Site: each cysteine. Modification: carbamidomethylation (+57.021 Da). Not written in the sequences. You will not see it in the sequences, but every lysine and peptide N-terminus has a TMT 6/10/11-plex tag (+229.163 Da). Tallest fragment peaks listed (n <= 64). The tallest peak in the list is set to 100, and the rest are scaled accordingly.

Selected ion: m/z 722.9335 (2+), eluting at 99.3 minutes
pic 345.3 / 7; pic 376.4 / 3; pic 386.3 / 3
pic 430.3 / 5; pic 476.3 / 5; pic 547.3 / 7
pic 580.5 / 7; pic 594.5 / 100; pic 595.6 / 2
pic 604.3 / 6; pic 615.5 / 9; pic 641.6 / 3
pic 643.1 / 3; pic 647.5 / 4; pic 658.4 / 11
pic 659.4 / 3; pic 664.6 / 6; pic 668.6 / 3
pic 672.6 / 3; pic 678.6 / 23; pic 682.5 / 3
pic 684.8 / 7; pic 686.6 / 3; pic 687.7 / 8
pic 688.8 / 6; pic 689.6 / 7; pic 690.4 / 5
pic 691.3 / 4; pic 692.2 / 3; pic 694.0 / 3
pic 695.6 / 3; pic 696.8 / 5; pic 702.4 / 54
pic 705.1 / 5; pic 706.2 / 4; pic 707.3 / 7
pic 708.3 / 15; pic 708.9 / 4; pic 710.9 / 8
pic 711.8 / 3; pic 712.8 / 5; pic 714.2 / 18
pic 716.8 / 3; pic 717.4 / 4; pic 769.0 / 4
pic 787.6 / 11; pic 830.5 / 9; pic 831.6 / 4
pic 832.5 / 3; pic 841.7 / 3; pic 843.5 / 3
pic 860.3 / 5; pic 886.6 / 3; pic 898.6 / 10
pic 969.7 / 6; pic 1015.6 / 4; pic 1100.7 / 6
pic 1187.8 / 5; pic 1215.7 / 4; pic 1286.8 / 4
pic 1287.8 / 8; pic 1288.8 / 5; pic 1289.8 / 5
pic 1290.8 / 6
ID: DMAGLLKPAA (99%)
Theoretical neutral mass: 1443.8525 Da
Backbone bonds with an ion: 8 of 9
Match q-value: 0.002
Measured neutral mass: 1443.852 Da
Peak annotations: 594.5 (b7^2), 678.6 (b9^2), 714.2 (p-H2O^2), 898.6 (y7), 615.5 (y4), 830.5 (b6), 547.3 (b3), 345.3 (b1), 969.7 (y8), 604.3 (b4), 1100.7 (y9), 476.3 (b2), 1187.8 (b7), 717.4 (b5), 831.6 (b6 M+1)

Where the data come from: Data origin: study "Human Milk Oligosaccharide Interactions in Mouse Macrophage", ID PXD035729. Biological source: Mus musculus. Experimental condition: strain: RAW 264.7; material: macrophage cells; extract: streptavidin enrichment of probe-crosslinked proteins. The protease used was trypsin. The peptide ions were fragmented by CID. Low-resolution MS/MS; allow 0.5 m/z on fragment masses.